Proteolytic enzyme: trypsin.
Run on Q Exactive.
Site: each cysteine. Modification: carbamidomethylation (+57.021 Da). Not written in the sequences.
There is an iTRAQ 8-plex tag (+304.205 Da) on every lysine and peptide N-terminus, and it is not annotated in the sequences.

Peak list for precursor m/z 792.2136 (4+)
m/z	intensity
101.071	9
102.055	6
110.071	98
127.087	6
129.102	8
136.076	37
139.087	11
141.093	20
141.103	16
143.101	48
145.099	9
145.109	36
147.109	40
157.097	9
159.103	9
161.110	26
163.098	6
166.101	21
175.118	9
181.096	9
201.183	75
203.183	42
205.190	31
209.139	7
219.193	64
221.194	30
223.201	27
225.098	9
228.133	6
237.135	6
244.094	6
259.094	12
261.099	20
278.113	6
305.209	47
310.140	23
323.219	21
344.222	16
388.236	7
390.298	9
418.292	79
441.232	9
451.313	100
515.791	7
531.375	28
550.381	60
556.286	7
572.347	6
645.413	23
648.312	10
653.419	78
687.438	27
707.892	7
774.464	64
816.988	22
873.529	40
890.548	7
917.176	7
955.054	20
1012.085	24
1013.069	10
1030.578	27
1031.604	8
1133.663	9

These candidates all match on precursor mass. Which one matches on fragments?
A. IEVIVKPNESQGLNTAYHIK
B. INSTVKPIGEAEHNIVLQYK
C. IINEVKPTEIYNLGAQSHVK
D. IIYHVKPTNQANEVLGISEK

C fits best.

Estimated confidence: secure
Interpreted peaks:
| m/z | ion |
|---|---|
| 101.071 | immonium Q |
| 102.055 | immonium E |
| 110.071 | immonium H |
| 136.076 | immonium Y |
| 225.098 | int. SH |
| 228.133 | int. IN |
| 305.209 | whole tag |
| 344.222 | y3 2+ |
| 390.298 | a1 |
| 418.292 | b1 |
| 441.232 | int. PTEI |
| 451.313 | y1 |
| 515.791 | y7 2+ |
| 531.375 | b2 |
| 550.381 | y2 |
| 572.347 | y8 2+ |
| 645.413 | b3 |
| 653.419 | b6 2+ |
| 687.438 | y3 |
| 774.464 | b4 |
| 816.988 | b9 2+ |
| 873.529 | b5 |
| 955.054 | b11 2+ |
| 1012.085 | b12 2+ |
| 1030.578 | y7 |